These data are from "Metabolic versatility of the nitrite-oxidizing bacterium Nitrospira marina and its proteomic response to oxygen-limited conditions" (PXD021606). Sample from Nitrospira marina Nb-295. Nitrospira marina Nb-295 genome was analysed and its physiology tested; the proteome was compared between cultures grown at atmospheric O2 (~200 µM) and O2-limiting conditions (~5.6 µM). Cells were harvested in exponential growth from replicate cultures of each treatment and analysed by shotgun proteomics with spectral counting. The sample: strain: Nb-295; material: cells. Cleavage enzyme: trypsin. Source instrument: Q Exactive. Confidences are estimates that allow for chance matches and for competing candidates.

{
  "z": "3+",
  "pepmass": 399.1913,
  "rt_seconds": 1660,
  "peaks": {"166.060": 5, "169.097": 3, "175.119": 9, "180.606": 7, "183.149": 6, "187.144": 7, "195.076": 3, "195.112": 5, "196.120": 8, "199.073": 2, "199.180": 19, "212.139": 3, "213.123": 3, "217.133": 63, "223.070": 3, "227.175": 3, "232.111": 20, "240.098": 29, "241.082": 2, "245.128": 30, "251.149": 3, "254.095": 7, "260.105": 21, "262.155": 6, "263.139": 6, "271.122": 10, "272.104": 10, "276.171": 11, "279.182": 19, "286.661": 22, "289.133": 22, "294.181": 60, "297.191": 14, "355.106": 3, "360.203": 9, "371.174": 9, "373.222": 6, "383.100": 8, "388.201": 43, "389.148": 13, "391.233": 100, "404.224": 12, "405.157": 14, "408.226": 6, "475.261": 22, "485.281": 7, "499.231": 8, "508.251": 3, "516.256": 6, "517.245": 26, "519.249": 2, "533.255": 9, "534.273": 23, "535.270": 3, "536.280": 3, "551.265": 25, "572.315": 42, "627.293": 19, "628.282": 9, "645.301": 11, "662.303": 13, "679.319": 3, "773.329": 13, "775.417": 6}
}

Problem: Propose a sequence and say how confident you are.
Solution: KC(+57.02)VEQC(+57.02)PFK
Assignment confidence: 99%
Other candidates: n/a

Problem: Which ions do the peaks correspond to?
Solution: y3²⁺ (196.120), internal PF-CO (217.133), internal C(+57.02)V-CO (232.111), internal PF (245.128), internal C(+57.02)V (260.105), b2-H2O (271.122), b2-NH3 (272.104), y2-H2O (276.171), b2 (289.133), y2 (294.181), a3 (360.203), b3-NH3 (371.174), y3-H2O (373.222), b3 (388.201), internal C(+57.02)VE (389.148), y3 (391.233), internal C(+57.02)PF (405.157), b4-H2O (499.231), b4 (517.245), y4-H2O (533.255), y4 (551.265), b5-H2O (627.293), b5 (645.301), y5 (679.319)

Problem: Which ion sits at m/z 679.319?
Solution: The peak at m/z 679.319 is the ion y5, which here means the last 5 residues (QCPFK), charge 1+.

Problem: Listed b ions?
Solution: b2, b3, b4 and b5.

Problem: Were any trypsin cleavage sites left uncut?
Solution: Yes, 1; the enzyme did not cut after K1.

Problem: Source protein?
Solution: Putative Nitrite oxidoreductase, beta subunit (NITMOv2_4027, A0A0K2GHK9, Nitrospira moscoviensis), residues 224 to 232; number of other genes with the same peptide: 5.